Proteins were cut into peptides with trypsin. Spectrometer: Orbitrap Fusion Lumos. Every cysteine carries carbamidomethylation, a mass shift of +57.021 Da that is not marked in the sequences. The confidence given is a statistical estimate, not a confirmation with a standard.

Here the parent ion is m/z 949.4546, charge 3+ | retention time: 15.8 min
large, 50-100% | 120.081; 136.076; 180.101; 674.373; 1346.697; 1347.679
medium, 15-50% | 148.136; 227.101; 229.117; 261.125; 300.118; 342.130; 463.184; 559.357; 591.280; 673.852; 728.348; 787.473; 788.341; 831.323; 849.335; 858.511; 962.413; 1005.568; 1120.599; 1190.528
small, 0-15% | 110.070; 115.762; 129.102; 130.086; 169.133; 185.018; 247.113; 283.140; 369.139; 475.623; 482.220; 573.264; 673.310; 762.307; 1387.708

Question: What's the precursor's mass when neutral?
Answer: Applying (m/z − 1.00728) × 3 yields 2845.342 Da.

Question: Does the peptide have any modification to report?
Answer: Yes. On the peptide: oxidation on M2.

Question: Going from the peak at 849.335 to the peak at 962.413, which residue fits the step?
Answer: The separation is 113.078, consistent with leucine or isoleucine (L/I) at residue mass 113.084.

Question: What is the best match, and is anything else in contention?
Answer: LM(ox)SDPDSSIIDFYPEDFAIDLNGKK - 99%

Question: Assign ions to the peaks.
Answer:
y12 1346.697
immonium F 120.081
y6 674.373
immonium Y 136.076
int(PED) 342.130
y10 1120.599
b2 261.125
b4 463.184
b8 849.335
b11 1190.528
b9 962.413
y5 559.357
y12^2 673.852
int(SDP) 300.118
b8-H2O 831.323
int(ID) 229.117
y7 787.473
int(PE) 227.101
y8 858.511
y9 1005.568
b7 762.307
y1-H2O 129.102
y1-NH3 130.086

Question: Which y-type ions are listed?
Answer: y5, y6, y7, y8, y9, y10 and y12.

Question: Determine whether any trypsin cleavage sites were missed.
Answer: The count is 1, after K24.

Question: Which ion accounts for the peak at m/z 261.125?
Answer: The signal at m/z 261.125 corresponds to b2, namely the first 2 residues (LM), charge 1+.